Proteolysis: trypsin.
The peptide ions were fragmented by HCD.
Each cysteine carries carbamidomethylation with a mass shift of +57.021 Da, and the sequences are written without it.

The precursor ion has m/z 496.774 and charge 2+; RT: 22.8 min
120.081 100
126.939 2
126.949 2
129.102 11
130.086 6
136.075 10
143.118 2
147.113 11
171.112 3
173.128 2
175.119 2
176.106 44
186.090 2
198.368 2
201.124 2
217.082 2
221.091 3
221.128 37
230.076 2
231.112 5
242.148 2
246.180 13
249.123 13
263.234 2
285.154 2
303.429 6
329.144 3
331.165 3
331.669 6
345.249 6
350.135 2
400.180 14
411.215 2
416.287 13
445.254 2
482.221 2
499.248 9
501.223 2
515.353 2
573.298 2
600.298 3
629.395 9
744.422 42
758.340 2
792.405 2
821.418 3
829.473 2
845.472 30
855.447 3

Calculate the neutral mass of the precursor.
991.533 Da, where the mass equals 2 times (m/z − 1.00728).

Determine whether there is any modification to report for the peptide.
No, nothing to report.

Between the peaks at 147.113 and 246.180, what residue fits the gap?
The observed gap, 99.067, agrees with the residue mass of valine (V), 99.068.

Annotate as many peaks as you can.
147.113 y1; 246.180 y2; 345.249 y3; 416.287 y4; 515.353 y5; 629.395 y6; 744.422 y7; 845.472 y8; 249.123 b2; 129.102 y1-H2O; 130.086 y1-NH3; 231.112 b2-H2O; 221.128 a2; 143.118 int VA-CO; 171.112 int VA; 217.082 int TD; 230.076 int DN; 285.154 int NVA; 329.144 int DNV; 400.180 int DNVA; 120.081 Imm-F

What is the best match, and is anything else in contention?
FTDNVAVVK [secure, 99%]

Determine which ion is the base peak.
Peak m/z 120.081 -> Imm-F: the immonium ion of phenylalanine.

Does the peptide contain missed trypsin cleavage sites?
No missed sites.